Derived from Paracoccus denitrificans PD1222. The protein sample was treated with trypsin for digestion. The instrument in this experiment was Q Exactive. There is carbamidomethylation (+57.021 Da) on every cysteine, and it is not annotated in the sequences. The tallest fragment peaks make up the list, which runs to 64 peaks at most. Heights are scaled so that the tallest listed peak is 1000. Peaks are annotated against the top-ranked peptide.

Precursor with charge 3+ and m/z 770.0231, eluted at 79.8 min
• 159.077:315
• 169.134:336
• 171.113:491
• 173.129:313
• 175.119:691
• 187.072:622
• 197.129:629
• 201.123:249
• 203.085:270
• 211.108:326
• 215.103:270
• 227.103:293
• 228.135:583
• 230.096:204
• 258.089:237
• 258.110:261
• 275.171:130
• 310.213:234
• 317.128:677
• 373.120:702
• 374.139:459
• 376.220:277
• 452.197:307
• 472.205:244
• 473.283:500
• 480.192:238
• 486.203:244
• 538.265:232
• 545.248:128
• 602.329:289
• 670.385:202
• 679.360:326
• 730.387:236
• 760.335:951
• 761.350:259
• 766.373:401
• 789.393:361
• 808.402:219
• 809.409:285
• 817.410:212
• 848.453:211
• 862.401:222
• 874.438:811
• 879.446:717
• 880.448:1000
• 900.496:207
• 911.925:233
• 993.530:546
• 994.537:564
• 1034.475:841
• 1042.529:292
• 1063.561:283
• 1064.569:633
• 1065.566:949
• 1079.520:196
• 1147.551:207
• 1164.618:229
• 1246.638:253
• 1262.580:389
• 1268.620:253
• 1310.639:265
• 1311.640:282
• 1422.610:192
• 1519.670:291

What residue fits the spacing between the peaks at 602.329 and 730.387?
The spacing of 128.058 matches glutamine (Q), whose residue mass is 128.059.

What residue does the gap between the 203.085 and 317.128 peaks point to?
The gap equals 114.043 and corresponds to asparagine (N), which has a residue mass of 114.043.

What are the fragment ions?
175.119 y1 +R
473.283 y4 +GLQ
602.329 y5 +E
730.387 y6 +Q
817.410 y7 +S
874.438 y8 +G
1034.475 y9 +C
1147.551 y10 +L
1262.580 y11 +D
1422.610 y12 +C
1519.670 y13 +P
760.335 y13 2+
203.085 b2 +AM
317.128 b3 +N
480.192 b4 +Y
789.393 b7 +PVI
452.197 a4
310.213 int PVI
373.120 int PCD
486.203 int IPCD

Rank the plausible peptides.
1) AMNYPVIPCDLCGSQEGLQR: 99%

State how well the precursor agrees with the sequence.
Taking 770.0221 as the calculated m/z, the error equals +1.2 ppm.